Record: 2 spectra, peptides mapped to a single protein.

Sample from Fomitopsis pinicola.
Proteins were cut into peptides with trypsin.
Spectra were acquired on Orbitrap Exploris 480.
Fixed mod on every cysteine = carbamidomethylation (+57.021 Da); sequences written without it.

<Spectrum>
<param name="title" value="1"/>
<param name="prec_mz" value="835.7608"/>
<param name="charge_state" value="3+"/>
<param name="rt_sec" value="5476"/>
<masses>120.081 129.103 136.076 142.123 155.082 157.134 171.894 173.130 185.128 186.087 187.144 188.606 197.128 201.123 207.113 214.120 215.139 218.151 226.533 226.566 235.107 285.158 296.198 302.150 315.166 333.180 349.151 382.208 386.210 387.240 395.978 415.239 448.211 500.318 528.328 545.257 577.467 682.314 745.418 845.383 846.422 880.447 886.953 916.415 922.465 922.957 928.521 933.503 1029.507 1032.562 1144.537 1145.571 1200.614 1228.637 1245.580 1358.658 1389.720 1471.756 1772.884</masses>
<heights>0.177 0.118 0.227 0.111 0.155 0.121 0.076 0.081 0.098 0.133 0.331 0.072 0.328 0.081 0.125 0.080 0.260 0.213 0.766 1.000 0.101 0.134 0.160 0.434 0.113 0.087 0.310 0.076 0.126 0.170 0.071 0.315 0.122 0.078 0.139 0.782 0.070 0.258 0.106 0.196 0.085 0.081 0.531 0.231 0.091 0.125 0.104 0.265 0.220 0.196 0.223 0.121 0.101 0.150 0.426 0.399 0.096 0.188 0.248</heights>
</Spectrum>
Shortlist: {"ITVNAYAPGFILTDLAYHPDDAK": "99%"}
Peak labels: y5 at 545.257, y16++ at 886.953, internal-PGF at 302.150, y11 at 1245.580, y12 at 1358.658, a2 at 187.144, b2-H2O at 197.128, internal-NAY at 349.151, b2 at 215.139, y6 at 682.314, y16 at 1772.884, y8 at 916.415, immonium Y at 136.076, y10 at 1144.537, y9 at 1029.507, y2 at 218.151, y7 at 845.383, y13 at 1471.756, immonium F at 120.081, b3-H2O at 296.198, internal-PG at 155.082, internal-VNA at 285.158, internal-NA at 186.087, internal-AY-CO at 207.113, y4 at 448.211, internal-LA-CO at 157.134, y1-H2O at 129.103, y3-H2O at 315.166, internal-AY at 235.107, internal-LA at 185.128, y17++ at 922.465, y3 at 333.180, y2-NH3 at 201.123, internal-VN at 214.120

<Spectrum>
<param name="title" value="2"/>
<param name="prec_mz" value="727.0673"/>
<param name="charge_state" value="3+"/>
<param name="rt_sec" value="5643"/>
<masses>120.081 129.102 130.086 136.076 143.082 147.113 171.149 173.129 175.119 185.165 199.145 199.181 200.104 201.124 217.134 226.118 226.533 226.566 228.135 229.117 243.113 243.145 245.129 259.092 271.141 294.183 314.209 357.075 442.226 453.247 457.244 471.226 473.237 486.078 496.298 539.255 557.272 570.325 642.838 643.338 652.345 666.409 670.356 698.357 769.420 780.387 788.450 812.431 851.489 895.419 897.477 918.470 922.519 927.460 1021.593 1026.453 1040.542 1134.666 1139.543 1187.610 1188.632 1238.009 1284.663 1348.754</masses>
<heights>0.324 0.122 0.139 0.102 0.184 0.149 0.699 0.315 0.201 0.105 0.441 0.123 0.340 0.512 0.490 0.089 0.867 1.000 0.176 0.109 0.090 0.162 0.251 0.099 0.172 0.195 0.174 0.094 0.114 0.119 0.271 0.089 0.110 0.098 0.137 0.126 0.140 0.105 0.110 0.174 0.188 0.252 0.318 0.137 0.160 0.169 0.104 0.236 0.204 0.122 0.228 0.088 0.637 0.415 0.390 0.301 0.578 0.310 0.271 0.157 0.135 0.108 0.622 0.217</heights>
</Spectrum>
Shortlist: {"VVEEFGGIDVLVANAGIALHR": "99%"}
Peak labels: a2 at 171.149, y9 at 922.519, b2 at 199.145, y10 at 1021.593, immonium F at 120.081, y11 at 1134.666, y6 at 666.409, y13 at 1348.754, y8 at 851.489, y1 at 175.119, internal-GGI at 228.135, y4 at 496.298, y9-NH3++ at 453.247, y16++ at 788.450
Probably mixed in: AAGAAQSLVQPFLDNQIYFK, 3+, precursor 727.72. Ions: b2 at 143.082, y1 at 147.113, b3 at 200.104, b4 at 271.141, y2 at 294.183, y3 at 457.244, b7 at 557.272, y4 at 570.325, b8 at 670.356, b9 at 769.420, y6 at 812.431, b10 at 897.477, y7 at 927.460, y8 at 1040.542, y9 at 1187.610, y10 at 1284.663

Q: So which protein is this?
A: NAD-binding protein (FOMPIDRAFT_86503, S8FEM8, Fomitopsis schrenkii).

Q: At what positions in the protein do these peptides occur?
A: VVEEFGGIDVLVANAGIALHR (79-99), ITVNAYAPGFILTDLAYHPDDAK (181-203).

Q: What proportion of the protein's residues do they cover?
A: 17% of the protein: 44 of 259 residues.